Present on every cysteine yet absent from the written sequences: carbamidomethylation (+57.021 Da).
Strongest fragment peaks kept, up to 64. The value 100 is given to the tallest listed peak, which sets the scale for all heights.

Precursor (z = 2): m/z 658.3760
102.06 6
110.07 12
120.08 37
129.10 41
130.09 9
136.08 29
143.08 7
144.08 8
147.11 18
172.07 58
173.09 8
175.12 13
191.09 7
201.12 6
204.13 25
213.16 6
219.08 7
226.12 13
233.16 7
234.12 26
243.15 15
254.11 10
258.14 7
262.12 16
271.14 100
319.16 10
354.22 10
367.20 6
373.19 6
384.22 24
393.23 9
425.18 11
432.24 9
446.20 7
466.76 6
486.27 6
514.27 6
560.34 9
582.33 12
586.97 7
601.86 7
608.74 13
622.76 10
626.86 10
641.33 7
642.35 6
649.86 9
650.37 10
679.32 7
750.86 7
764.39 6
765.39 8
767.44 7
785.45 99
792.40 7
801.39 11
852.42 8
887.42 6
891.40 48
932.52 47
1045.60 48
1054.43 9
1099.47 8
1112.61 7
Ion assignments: {"y1": 147.11, "y2": 204.13, "y3": 319.16, "y4": 432.24, "y5": 560.34, "y7": 785.45, "y7²⁺": 393.23, "y8": 932.52, "y8²⁺": 466.76, "y9": 1045.60, "b2": 172.07, "b3": 271.14, "b4": 384.22, "b10": 1112.61, "y1-H2O": 129.10, "y1-NH3": 130.09, "y7-H2O": 767.44, "b3-NH3": 254.11, "b4-NH3": 367.20, "b5-NH3": 514.27, "a2": 144.08, "a3": 243.15, "prec-NH3²⁺": 649.86, "internal VL": 213.16, "internal PQ": 226.12, "internal PQK": 354.22, "internal FPQ": 373.19, "internal LFPQ": 486.27, "internal PQKID": 582.33, "F immonium": 120.08}
Candidate sequences:
  NGVLFPQKIDGK (0.90)
Modifications: none
Molecular formula: C60H98N16O17
Bond coverage: 9 of 11
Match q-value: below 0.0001
Order not fixed by the main ion series: N1-G2, P6-Q7

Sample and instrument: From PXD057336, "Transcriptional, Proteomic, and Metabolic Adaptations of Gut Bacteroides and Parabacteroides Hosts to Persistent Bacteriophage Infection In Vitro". Digestion protease: trypsin. Setup: Orbitrap Exploris 480, HCD.